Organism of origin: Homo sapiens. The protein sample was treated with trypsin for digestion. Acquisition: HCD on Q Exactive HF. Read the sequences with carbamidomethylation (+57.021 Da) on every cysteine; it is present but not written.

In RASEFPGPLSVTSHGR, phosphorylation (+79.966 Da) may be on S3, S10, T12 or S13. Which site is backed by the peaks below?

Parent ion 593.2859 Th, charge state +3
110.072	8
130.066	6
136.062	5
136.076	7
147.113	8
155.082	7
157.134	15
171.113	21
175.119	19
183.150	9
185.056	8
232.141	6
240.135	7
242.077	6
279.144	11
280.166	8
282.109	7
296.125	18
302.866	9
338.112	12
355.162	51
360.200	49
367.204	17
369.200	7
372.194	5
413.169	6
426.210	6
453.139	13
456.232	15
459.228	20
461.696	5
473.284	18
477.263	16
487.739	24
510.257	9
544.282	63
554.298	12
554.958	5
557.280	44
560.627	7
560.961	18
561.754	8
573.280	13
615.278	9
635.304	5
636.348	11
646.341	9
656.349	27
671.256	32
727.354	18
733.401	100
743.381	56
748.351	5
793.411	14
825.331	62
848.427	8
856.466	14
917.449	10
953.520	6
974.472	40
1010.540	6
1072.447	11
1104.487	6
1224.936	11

The peptide is RAS[Phospho]EFPGPLSVTSHGR, with the modification on S3. Compatible with b5 at 671.256, y7 at 743.381 and b7 at 825.331: S3. Not compatible: S10. Compatible with y5 at 557.280, y7 at 743.381 and b7 at 825.331: S3. Not compatible: T12. For y5 at 557.280, y7 at 743.381 and b7 at 825.331, S3 gives a match and placement on S13 gives none.

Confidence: firm, 99%
Labelled peaks: immonium H 110.072 | y1 175.119 | y2 232.141 | y5^2+ 279.144 | y3 369.200 | y7^2+ 372.194 | b7^2+ 413.169 | b4-H3PO4 426.210 | y4 456.232 | b8^2+ 461.696 | y9^2+ 477.263 | y11^2+ 554.298 | y5 557.280 | parent-H3PO4^3+ 560.627 | b10^2+ 561.754 | b5-H3PO4 573.280 | y6 656.349 | b5 671.256 | b7-H3PO4 727.354 | y7 743.381 | b7 825.331 | y8 856.466 | y9 953.520 | y10 1010.540 | b10-H2O 1104.487